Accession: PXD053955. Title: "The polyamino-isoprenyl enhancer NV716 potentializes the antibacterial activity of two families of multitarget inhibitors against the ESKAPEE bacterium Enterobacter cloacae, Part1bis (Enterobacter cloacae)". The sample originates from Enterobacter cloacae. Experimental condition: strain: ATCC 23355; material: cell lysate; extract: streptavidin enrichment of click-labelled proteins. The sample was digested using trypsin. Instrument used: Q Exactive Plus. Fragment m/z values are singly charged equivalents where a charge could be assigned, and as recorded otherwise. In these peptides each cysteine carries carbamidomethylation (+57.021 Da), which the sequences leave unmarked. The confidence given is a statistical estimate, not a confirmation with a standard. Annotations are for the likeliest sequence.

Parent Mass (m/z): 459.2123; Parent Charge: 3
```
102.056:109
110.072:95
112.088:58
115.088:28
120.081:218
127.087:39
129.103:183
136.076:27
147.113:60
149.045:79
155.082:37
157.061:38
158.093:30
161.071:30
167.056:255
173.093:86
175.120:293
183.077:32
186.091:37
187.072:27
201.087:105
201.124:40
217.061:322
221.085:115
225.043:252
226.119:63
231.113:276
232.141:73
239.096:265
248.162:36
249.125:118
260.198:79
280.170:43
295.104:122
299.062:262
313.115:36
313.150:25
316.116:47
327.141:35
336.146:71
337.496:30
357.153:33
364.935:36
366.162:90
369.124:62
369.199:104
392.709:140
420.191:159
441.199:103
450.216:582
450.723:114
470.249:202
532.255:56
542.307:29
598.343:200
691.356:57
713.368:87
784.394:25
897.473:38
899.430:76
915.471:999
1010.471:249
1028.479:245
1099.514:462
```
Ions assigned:
450.216  y8 2+
1099.514  y10
175.120  y1
1010.471  y9-H2O
1028.479  y9
120.081  immonium F
470.249  y4
598.343  y5
392.709  y7 2+
249.125  a2
102.056  a1
369.199  y3
110.072  immonium H
713.368  y6
899.430  y8
232.141  y2
112.088  immonium R-NH3
316.116  AEN(deam) internal
158.093  y1-NH3
Top hit: EFAEN(deam)ADKTHGR - confident, 99%
Modifications: deamidation on N5
Formula: C57H86N18O22
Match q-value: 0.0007
Order not fixed by the main ion series: E1-F2